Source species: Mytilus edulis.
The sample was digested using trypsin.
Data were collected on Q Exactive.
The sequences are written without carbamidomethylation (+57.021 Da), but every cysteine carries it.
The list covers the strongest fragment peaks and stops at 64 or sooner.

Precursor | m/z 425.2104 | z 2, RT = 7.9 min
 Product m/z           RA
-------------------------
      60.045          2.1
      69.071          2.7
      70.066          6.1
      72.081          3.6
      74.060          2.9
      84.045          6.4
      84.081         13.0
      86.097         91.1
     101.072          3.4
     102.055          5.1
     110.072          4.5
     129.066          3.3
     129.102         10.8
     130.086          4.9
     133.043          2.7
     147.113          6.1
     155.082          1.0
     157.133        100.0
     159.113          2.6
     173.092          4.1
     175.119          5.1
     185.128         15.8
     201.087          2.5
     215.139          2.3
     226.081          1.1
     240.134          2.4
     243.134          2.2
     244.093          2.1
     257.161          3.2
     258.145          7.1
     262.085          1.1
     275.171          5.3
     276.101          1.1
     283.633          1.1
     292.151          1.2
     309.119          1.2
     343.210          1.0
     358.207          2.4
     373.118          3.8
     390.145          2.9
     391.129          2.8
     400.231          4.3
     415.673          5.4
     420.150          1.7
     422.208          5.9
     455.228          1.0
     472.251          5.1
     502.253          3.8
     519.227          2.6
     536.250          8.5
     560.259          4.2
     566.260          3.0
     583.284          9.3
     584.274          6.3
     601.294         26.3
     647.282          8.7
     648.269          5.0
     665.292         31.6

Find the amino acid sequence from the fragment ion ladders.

The precursor at m/z 425.2104, charge 2+, has a neutral mass of 848.406 Da.

y ladder from the C-terminus, baseline water + proton = 19.018:
y1 147.113: +128.095 = K
y2 275.171: +128.058 = Q
y3 422.208: +147.037 = M(+15.99)
y4 536.250: +114.042 = N
y5 665.292: +129.042 = E
Subtracting the last y ion from MH+: 184.12 = a gap (could be A + L/I, in either order)

From these steps alone: [gap 184.12]ENM(ox)QK.

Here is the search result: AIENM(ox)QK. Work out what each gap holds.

AI weighs 184.121, for the gap of 184.12.
The peptide's calculated mass is 848.406 Da.

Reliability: 99%
What each peak is:
157.133	a2
86.097	immonium L/I
665.292	y5
601.294	y5-64
185.128	b2
84.081	immonium K-17
129.102	y1-18
647.282	y5-18
536.250	y4
258.145	y2-17
84.045	immonium E-18
147.113	y1
422.208	y3
275.171	y2
102.055	immonium E
472.251	y4-64
648.269	y5-17
130.086	y1-17
373.118	int. ENM(ox)-18
101.072	immonium Q
257.161	y2-18
390.145	int. NM(ox)Q
391.129	int. ENM(ox)
519.227	y4-17
358.207	y3-64
215.139	int. IE-28
243.134	int. IE
244.093	int. EN
226.081	int. EN-18
262.085	int. NM(ox)
276.101	int. M(ox)Q